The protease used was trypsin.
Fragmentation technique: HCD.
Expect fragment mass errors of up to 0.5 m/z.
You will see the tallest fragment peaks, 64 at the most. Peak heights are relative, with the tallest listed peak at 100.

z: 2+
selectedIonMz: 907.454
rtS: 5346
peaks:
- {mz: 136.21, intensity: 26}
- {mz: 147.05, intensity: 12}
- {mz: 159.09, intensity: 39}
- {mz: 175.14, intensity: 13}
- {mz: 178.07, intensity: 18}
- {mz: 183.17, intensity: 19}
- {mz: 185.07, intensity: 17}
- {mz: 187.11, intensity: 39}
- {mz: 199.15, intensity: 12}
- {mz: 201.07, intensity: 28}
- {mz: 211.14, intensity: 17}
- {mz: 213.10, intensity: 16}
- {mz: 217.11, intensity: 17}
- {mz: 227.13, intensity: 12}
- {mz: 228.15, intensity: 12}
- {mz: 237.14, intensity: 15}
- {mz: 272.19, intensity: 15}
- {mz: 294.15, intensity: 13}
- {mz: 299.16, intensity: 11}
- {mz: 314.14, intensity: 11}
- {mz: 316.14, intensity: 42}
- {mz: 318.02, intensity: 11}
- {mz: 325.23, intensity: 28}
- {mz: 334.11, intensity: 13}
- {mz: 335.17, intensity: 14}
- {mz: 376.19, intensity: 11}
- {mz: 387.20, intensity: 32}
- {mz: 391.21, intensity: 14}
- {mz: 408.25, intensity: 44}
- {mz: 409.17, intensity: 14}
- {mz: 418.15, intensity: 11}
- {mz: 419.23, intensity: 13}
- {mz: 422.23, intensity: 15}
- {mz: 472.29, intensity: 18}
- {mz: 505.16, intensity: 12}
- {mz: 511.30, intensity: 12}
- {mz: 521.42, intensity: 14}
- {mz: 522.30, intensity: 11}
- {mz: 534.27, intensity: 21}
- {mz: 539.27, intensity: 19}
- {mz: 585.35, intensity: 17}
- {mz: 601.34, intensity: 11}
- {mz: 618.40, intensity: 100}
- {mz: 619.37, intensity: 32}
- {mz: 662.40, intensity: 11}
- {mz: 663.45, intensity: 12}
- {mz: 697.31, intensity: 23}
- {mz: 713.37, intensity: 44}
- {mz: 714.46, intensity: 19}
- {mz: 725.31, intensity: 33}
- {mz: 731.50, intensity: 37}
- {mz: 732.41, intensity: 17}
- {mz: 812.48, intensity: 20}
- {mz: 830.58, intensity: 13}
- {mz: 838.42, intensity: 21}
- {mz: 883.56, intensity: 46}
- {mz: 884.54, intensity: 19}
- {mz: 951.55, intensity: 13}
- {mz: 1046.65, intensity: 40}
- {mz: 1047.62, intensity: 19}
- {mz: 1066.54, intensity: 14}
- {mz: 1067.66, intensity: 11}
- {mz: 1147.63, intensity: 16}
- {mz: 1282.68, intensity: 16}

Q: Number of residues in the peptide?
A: 16 residues.

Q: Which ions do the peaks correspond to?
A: 136.21 [immonium Y], 147.05 [y1], 159.09 [a2], 187.11 [b2], 294.15 [y2], 316.14 [b3], 387.20 [b4], 391.21 [y3-NH3], 408.25 [y3], 409.17 [y3 iso1], 521.42 [y4], 534.27 [b5], 601.34 [y5-NH3], 618.40 [y5], 619.37 [y5 iso1], 697.31 [b6], 731.50 [y6], 732.41 [y6 iso1], 812.48 [y7-H2O], 830.58 [y7], 1046.65 [y9], 1047.62 [y9 iso1]

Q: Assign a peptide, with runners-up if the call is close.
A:
1. DAEAFYASEVLPINFK - firm

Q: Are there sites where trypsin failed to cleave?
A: No.

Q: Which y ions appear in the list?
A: y1, y2, y3, y4, y5, y6, y7 and y9.

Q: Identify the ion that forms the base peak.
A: The peak at m/z 618.40 is y5: the last 5 residues (PINFK), charge 1+.